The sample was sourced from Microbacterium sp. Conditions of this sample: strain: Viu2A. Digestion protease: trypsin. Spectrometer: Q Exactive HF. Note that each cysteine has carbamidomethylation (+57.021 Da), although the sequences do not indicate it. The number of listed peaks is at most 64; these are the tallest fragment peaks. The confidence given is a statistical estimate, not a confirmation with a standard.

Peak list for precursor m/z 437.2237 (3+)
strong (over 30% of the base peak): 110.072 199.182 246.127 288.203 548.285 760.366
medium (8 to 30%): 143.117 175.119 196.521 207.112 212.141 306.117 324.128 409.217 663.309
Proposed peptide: LLADHPDMEIR
Match confidence: almost certain
Modifications: none | Formula: C56H92N16O18S | Calculated mass: 1308.6496 Da | Precursor error: -0.3 ppm | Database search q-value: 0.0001
Interpreted peaks:
ion	m/z
y1	175.119
y2	288.203
y4	548.285
y5	663.309
y6	760.366
a2	199.182
internal-ADH	324.128
immonium H	110.072